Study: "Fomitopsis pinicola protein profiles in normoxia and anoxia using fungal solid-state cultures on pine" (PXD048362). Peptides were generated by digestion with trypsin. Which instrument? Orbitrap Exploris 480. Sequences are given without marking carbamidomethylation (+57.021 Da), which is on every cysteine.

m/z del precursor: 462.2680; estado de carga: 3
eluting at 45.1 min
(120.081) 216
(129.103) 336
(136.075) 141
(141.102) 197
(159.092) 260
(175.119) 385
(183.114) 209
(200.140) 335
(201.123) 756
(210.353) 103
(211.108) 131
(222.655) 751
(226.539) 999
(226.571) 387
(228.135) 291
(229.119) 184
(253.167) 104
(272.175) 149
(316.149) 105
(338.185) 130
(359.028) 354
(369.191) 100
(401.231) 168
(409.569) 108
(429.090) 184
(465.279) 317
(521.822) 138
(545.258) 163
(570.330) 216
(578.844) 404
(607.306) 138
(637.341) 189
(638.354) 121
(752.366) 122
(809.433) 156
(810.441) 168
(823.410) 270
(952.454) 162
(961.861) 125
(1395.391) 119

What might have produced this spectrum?
DLNLKLEDIRR (prob. 0.99)

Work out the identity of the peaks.
y1 = 175.119, a2 = 201.123, b2-H2O = 211.108, y3^2 = 222.655, b2 = 229.119, y6^2 = 401.231, y7^2 = 465.279, y8^2 = 521.822, y9-NH3^2 = 570.330, y9^2 = 578.844, b7-NH3 = 809.433

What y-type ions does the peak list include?
y1, y3, y6, y7, y8 and y9.

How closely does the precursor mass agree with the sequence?
We calculate m/z 462.2684, so the error is -0.9 ppm.